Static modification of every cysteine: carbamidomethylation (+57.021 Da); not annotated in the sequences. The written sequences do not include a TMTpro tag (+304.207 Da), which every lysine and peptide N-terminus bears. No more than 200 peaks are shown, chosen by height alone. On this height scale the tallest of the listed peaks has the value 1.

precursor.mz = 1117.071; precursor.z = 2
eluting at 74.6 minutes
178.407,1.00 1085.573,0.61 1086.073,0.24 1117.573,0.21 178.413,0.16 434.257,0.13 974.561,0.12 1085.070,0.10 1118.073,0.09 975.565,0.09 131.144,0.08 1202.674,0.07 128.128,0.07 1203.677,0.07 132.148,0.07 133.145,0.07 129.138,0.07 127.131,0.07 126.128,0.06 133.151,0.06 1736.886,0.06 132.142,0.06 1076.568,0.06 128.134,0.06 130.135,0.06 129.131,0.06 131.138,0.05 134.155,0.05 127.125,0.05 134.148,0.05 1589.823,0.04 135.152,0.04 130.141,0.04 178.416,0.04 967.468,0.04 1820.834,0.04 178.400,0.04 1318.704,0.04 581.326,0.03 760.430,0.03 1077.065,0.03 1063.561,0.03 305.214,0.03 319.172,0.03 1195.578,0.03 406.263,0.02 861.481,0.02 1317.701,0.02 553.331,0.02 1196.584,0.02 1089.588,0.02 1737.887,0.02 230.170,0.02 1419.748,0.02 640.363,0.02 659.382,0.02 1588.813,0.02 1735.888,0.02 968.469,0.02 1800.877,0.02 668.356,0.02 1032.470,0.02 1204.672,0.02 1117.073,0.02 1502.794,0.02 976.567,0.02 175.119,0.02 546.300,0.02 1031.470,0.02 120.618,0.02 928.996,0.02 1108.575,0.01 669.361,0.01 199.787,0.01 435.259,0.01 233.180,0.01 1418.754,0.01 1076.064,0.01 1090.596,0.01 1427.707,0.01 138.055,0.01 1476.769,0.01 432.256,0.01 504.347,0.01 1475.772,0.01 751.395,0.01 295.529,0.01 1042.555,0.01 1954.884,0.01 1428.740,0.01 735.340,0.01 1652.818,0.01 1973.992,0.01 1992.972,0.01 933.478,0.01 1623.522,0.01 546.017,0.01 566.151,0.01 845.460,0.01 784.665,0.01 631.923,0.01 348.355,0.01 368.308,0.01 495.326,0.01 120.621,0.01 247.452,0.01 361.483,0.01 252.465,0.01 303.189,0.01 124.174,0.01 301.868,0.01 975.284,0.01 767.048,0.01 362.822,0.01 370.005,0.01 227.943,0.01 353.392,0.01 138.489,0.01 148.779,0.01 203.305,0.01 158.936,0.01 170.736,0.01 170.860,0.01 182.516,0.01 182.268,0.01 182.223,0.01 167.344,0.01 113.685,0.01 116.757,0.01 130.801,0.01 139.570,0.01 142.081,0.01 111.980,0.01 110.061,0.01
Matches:
1. EFSM(+15.99)TDIDLTTLNISGR: firm, 99%
Formula: C89[13C]7H158N22[15N]2O34S; Theoretical neutral mass: 2232.1269 Da; Matched intensity: 42%; Bonds covered: 15 of 16; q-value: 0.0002; Protein match: GA-binding protein alpha chain (GABPA, Q06546); Location: 204-220; Organism: Homo sapiens; Precursor neutral mass: 2232.127 Da; Order taken from the database: S15-G16
Identified fragments: 175.119 = y1 | 319.172 = y3 | 432.256 = y4 | 546.300 = y5 | 659.382 = y6 | 760.430 = y7 | 861.481 = y8 | 974.561 = y9 | 1089.588 = y10 | 1202.674 = y11 | 1317.701 = y12 | 1418.754 = y13 | 1652.818 = y15 | 434.257 = b1 | 581.326 = b2 | 668.356 = b3 | 1031.470 = b6 | 1588.813 = y15-CH4SO | 1735.888 = y16-CH4SO | 751.395 = b4-CH4SO | 967.468 = b6-CH4SO | 1195.578 = b8-CH4SO | 1737.887 = b13-CH4SO | 406.263 = a1 | 553.331 = a2 | 640.363 = a3 | 1085.070 = precursor-CH4SO^2 | 1117.073 = precursor^2 | 305.214 = cleaved tag | 126.128 = tag reporter | 127.125 = tag reporter | 127.131 = tag reporter | 128.128 = tag reporter | 128.134 = tag reporter | 129.131 = tag reporter | 129.138 = tag reporter | 130.135 = tag reporter | 130.141 = tag reporter | 131.138 = tag reporter | 131.144 = tag reporter | 132.142 = tag reporter | 132.148 = tag reporter | 133.145 = tag reporter | 133.151 = tag reporter | 134.148 = tag reporter | 134.155 = tag reporter | 135.152 = tag reporter | 435.259 = b1 13C | 669.361 = b3 13C | 968.469 = b6-CH4SO 13C | 975.565 = y9 13C | 976.567 = y9 13C2 | 1032.470 = b6 13C | 1090.596 = y10 13C | 1196.584 = b8-CH4SO 13C | 1203.677 = y11 13C | 1204.672 = y11 13C2 | 1318.704 = y12 13C | 1419.748 = y13 13C

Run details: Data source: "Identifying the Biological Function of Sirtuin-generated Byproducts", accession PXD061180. The sample comes from Homo sapiens. The protein sample was treated with trypsin for digestion. Instrument: Orbitrap Fusion Lumos (fragmentation by HCD).